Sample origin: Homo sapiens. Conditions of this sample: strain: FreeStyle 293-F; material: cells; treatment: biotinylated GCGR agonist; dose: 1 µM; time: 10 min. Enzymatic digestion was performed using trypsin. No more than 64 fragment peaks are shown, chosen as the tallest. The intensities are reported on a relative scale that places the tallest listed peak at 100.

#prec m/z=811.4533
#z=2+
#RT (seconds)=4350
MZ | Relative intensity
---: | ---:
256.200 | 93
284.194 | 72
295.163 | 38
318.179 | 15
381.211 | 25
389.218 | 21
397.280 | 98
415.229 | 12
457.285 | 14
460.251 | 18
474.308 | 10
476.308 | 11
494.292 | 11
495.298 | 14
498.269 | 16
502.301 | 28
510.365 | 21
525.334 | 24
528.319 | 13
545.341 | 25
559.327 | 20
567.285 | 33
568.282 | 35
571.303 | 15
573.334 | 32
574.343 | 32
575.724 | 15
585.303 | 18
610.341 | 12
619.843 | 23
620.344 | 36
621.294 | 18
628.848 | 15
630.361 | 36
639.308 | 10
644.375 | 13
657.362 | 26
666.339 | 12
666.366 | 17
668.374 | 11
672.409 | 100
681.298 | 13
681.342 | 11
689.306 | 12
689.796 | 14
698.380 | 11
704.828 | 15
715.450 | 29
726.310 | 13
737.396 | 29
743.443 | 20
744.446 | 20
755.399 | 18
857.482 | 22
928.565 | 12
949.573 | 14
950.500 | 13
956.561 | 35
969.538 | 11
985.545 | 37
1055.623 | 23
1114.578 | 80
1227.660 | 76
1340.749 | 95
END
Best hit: FGLALAVAGGVVNSALY (prob. 0.99)
Formula: C76H120N18O21
Theoretical neutral mass: 1620.8875 Da
Backbone bonds with an ion: 10 of 16
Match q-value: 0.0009
Source protein: Prohibitin 1 (PHB1, P35232)
Position in protein: 12-28
Species: Homo sapiens
Neutral mass: 1620.892 Da
Order not shown by the fragments: F1-L3, N13-A15, L16-Y17
Assignments:
  284.19 internal LAV
  295.16 y2
  318.18 b3
  389.22 b4
  474.31 a5
  502.30 b5
  545.34 a6
  567.29 y5
  573.33 b6
  666.34 y6
  672.41 b7
  715.45 a8
  743.44 b8
  857.48 b10
  928.57 a11
  950.50 y10
  956.56 b11
  1055.62 b12